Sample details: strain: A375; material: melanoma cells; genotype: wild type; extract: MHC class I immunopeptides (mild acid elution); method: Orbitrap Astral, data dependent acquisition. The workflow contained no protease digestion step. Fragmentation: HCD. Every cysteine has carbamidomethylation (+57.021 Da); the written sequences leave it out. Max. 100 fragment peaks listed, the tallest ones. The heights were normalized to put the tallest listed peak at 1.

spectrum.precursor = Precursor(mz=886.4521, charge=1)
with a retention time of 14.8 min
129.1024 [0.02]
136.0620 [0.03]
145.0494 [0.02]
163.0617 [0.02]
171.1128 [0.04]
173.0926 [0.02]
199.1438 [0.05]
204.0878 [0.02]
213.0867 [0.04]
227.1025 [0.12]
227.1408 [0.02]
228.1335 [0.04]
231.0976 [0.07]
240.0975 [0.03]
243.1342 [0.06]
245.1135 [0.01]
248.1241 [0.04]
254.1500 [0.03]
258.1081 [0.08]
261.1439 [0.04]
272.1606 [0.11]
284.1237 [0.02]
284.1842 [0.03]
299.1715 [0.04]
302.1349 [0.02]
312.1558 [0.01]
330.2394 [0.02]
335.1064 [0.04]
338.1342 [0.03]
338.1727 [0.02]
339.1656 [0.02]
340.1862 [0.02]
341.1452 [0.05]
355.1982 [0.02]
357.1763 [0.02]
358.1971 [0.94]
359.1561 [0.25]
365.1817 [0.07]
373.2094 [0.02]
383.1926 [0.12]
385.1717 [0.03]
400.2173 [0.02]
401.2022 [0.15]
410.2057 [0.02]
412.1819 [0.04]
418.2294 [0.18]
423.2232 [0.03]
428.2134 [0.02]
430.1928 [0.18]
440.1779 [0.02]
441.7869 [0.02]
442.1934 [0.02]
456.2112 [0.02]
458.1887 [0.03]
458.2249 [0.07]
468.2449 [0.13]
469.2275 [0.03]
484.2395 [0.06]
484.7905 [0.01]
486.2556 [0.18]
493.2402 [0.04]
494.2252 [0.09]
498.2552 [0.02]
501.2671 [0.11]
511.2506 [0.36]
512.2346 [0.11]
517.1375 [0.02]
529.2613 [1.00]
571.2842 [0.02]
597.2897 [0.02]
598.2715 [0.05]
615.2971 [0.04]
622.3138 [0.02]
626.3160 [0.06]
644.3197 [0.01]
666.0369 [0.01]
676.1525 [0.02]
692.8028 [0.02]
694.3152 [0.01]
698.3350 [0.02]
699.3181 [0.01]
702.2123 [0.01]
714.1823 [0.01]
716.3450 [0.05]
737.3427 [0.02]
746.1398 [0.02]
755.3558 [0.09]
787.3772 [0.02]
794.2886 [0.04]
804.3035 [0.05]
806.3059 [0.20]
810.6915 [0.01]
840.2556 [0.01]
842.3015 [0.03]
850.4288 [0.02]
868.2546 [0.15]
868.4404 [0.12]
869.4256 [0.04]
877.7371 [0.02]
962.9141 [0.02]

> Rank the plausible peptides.
VATEQPEL - 99%

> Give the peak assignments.
b(2)	171.1128
internal-AT	173.0926
internal-TE-H2O	213.0867
internal-PE	227.1025
internal-TE	231.0976
internal-EQ-H2O	240.0975
y(2)-H2O	243.1342
internal-EQ	258.1081
y(2)	261.1439
b(3)	272.1606
internal-ATE-H2O	284.1237
internal-ATE	302.1349
y(3)-H2O	340.1862
internal-TEQ-H2O	341.1452
y(3)	358.1971
internal-TEQ	359.1561
a(4)	373.2094
b(4)-H2O	383.1926
b(4)	401.2022
internal-ATEQ	430.1928
internal-TEQP	456.2112
y(4)-H2O	468.2449
y(4)-NH3	469.2275
y(4)	486.2556
a(5)	501.2671
b(5)-H2O	511.2506
b(5)-NH3	512.2346
b(5)	529.2613
y(5)-H2O	597.2897
y(5)-NH3	598.2715
y(5)	615.2971
b(6)	626.3160
y(6)-H2O	698.3350
y(6)-NH3	699.3181
y(6)	716.3450
b(7)-H2O	737.3427
b(7)	755.3558
y(7)	787.3772
parent-H2O	868.4404
parent-NH3	869.4256

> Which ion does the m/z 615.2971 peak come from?
The m/z 615.2971 peak is y(5), meaning the last 5 residues (EQPEL), charge 1+.